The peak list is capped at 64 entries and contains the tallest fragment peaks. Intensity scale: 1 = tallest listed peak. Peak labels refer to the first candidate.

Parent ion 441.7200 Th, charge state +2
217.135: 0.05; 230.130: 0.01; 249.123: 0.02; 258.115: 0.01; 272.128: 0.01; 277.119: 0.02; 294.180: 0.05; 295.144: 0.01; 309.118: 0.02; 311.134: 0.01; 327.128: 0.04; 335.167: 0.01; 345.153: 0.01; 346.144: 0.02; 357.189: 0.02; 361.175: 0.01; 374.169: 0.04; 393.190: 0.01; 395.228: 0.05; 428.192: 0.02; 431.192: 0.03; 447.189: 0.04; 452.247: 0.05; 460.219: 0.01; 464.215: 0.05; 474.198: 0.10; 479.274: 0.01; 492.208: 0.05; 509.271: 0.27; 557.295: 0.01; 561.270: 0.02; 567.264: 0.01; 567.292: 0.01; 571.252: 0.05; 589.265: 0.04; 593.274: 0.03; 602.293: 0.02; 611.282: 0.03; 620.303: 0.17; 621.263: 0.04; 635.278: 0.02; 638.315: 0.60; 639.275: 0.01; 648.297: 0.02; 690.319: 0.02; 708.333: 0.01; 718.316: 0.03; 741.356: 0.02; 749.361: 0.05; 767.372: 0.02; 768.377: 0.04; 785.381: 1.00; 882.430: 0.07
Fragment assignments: 217.135 -> a2, 249.123 -> int. TF, 277.119 -> int. FE, 294.180 -> y2, 374.169 -> b3, 393.190 -> y7++, 395.228 -> y3, 431.192 -> b4, 452.247 -> y4, 509.271 -> y5, 571.252 -> b6-H2O, 589.265 -> b6, 620.303 -> y6-H2O, 638.315 -> y6, 718.316 -> b7-H2O, 767.372 -> y7-H2O, 785.381 -> y7, 882.430 -> prec
Proposed sequence: PFEGGTFK
Match confidence: high
Competing matches: none
Mods: none; Calculated monoisotopic mass: 881.4283 Da; Matched intensity: 74%; Bond coverage: 6 of 7; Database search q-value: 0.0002; Taxon: Mus musculus; Observed mass: 881.425 Da; Order not shown by the fragments: F7-K8

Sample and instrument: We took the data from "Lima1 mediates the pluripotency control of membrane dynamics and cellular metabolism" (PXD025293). Taxon: Mus musculus. Digestion: trypsin. Instrument used: timsTOF Pro. The software merged each recognised isotope cluster into one peak at charge 1.